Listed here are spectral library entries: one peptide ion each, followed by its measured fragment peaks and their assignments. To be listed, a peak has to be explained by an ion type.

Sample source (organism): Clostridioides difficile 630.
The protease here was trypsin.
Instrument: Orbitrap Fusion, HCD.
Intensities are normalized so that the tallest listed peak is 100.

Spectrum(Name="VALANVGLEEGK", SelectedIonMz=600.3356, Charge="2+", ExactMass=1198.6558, msms={
    147.112: (44, "y1"),
    171.113: (97, "b2"),
    204.134: (24, "y2"),
    284.197: (33, "b3"),
    315.166: (29, "y3-H2O"),
    333.176: (30, "y3"),
    462.219: (35, "y4"),
    632.325: (100, "y6"),
    731.395: (28, "y7"),
    845.435: (74, "y8"),
    916.473: (72, "y9"),
    1029.566: (29, "y10")
})
Confidence: confident

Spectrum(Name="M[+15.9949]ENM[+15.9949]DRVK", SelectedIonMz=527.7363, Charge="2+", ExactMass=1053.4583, msms={
    147.113: (17, "y1"),
    213.087: (16, "b2-CH4SO"),
    246.181: (5, "y2"),
    249.091: (34, "a2"),
    259.075: (12, "b2-H2O"),
    277.086: (19, "b2"),
    357.699: (13, "y6-CH4SO++"),
    389.696: (12, "y6++"),
    391.128: (8, "b3"),
    402.281: (36, "y3"),
    405.148: (8, "b6++"),
    454.219: (9, "y7++"),
    495.737: (100, "precursor-CH4SO++"),
    517.306: (24, "y4"),
    600.347: (25, "y5-CH4SO"),
    664.344: (16, "y5"),
    714.391: (61, "y6-CH4SO"),
    760.381: (6, "y6-H2O"),
    778.391: (43, "y6"),
    809.290: (6, "b6"),
    843.430: (16, "y7-CH4SO"),
    889.418: (7, "y7-H2O"),
    907.430: (11, "y7")
})
Confidence: confident

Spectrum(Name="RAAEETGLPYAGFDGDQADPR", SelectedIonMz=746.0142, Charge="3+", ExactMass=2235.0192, msms={
    175.119: (6, "y1"),
    233.128: (15, "internal PY-CO"),
    255.144: (2, "y2-NH3"),
    261.124: (9, "internal PY"),
    272.172: (100, "y2"),
    320.655: (2, "b6-H2O++"),
    332.159: (6, "internal PYA"),
    349.169: (3, "b7-H2O++"),
    389.183: (2, "internal PYAG"),
    414.713: (3, "b8++"),
    428.226: (2, "b4"),
    458.238: (3, "y4"),
    463.241: (3, "b9++"),
    557.271: (3, "b5"),
    569.271: (2, "y5-NH3"),
    586.298: (7, "y5"),
    651.280: (2, "internal PYAGFD"),
    687.341: (3, "a7"),
    715.339: (28, "b7"),
    758.343: (9, "y7"),
    800.427: (33, "a8"),
    810.412: (4, "b8-H2O"),
    828.420: (57, "b8"),
    873.374: (9, "y8"),
    925.472: (5, "b9"),
    1020.441: (4, "y9"),
    1077.462: (10, "y10"),
    1088.541: (7, "b10"),
    1148.511: (6, "y11"),
    1216.599: (6, "b12"),
    1311.569: (2, "y12"),
    1408.620: (3, "y13")
})
Confidence: confident

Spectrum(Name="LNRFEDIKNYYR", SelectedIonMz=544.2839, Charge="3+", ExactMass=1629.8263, msms={
    158.092: (5, "y1-NH3"),
    175.119: (19, "y1"),
    201.124: (4, "internal DI-CO"),
    229.119: (3, "internal DI"),
    242.187: (4, "internal IK"),
    250.119: (4, "internal NY-CO"),
    278.113: (4, "internal NY"),
    321.157: (5, "y2-NH3"),
    338.183: (7, "y2"),
    363.683: (8, "y5-NH3++"),
    367.209: (3, "b3-NH3"),
    372.195: (12, "y5++"),
    384.236: (6, "b3"),
    388.192: (4, "b6++"),
    428.740: (9, "y6++"),
    500.263: (3, "b8-NH3++"),
    501.245: (23, "y3"),
    531.305: (3, "b4"),
    538.609: (5, "precursor-NH3+++"),
    557.287: (3, "b9-NH3++"),
    598.265: (7, "y4-NH3"),
    615.288: (83, "y4"),
    632.348: (5, "a5"),
    660.347: (8, "b5"),
    726.358: (5, "y5-NH3"),
    743.382: (25, "y5"),
    757.360: (3, "b6-H2O"),
    758.352: (3, "b6-NH3"),
    775.374: (100, "b6"),
    888.459: (10, "b7"),
    1016.552: (4, "b8")
})
Confidence: confident

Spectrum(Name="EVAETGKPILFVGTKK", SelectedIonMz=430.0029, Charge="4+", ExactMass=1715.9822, msms={
    147.112: (20, "y1"),
    201.123: (55, "a2"),
    211.106: (13, "b2-H2O"),
    229.118: (7, "b2"),
    266.674: (8, "y5++"),
    269.159: (14, "internal TGK-H2O"),
    275.207: (23, "y2"),
    287.171: (23, "internal TGK"),
    302.134: (9, "internal AET"),
    324.227: (22, "internal PIL"),
    376.257: (14, "y3"),
    415.266: (23, "y4-H2O"),
    433.278: (100, "y4"),
    471.298: (18, "internal PILF"),
    532.344: (61, "y5"),
    679.416: (62, "y6"),
    792.502: (33, "y7"),
    1002.638: (49, "y9")
})
Confidence: confident

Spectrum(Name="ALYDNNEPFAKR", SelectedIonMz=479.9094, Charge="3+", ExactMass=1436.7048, msms={
    157.134: (54, "a2"),
    175.119: (20, "y1"),
    185.128: (15, "b2"),
    217.134: (5, "internal PF-CO"),
    230.079: (7, "internal DN"),
    245.127: (7, "internal PF"),
    251.103: (9, "internal YD-CO"),
    279.097: (7, "internal YD"),
    309.695: (6, "y5++"),
    374.252: (11, "y3"),
    521.322: (8, "y4"),
    545.774: (8, "y9++"),
    601.348: (7, "y5-NH3"),
    618.373: (100, "y5"),
    729.402: (6, "y6-H2O"),
    747.414: (8, "y6"),
    861.451: (10, "y7"),
    958.483: (8, "y8-NH3"),
    975.500: (9, "y8"),
    1073.494: (6, "y9-NH3")
})
Confidence: confident